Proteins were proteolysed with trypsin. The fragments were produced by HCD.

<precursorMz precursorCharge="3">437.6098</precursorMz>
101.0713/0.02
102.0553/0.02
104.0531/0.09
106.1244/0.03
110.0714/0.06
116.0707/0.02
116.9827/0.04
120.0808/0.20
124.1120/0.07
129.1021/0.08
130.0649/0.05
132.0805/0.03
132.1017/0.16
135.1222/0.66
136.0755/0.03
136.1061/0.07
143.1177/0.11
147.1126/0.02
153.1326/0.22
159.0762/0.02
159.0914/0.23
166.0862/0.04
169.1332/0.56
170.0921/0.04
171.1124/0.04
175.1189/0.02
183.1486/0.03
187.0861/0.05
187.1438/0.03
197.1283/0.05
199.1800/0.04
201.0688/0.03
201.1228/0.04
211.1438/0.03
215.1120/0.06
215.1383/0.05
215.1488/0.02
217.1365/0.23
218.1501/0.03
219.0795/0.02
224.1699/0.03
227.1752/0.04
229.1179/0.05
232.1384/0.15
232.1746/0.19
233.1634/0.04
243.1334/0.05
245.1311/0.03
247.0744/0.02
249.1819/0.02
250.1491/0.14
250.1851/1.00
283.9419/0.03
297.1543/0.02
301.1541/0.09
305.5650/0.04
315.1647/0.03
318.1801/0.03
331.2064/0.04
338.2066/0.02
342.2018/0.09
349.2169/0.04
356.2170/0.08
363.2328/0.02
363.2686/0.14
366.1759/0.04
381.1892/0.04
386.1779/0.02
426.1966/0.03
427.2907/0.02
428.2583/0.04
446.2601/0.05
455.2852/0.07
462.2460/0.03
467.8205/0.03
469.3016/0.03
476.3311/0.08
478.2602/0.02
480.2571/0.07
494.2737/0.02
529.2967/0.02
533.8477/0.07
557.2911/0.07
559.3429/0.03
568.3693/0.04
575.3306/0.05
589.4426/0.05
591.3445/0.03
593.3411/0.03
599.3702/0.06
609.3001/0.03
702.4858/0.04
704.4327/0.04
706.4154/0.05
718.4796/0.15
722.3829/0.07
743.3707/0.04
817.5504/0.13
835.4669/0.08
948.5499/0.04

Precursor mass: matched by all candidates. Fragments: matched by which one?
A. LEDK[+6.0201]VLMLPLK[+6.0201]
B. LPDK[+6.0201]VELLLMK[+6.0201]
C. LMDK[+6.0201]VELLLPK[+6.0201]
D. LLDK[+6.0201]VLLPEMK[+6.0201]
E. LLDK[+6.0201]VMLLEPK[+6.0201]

Candidate C. Matched ions (b and y): 8 for A, 3 for B, 15 for C, 4 for D and 6 for E.

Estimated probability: 99%
Peak assignments:
102.0553,imm E
104.0531,imm M
135.1222,y1-H2O
136.1061,y1-NH3
153.1326,y1
217.1365,a2
232.1746,y2-H2O
245.1311,b2
250.1851,y2
338.2066,ELL-H2O internal
342.2018,VEL internal
349.2169,DK[+6.0201]V internal
356.2170,ELL internal
363.2328,K[+6.0201]VE internal
363.2686,y3
381.1892,MDK[+6.0201] internal
455.2852,VELL internal
467.8205,y8-NH3++
469.3016,ELLL internal
476.3311,y8++
478.2602,DK[+6.0201]VE internal
480.2571,MDK[+6.0201]V internal
494.2737,b4
533.8477,y9++
575.3306,b5-H2O
589.4426,y5
593.3411,b5
599.3702,y10++
718.4796,y6
722.3829,b6
817.5504,y7
835.4669,b7
948.5499,b8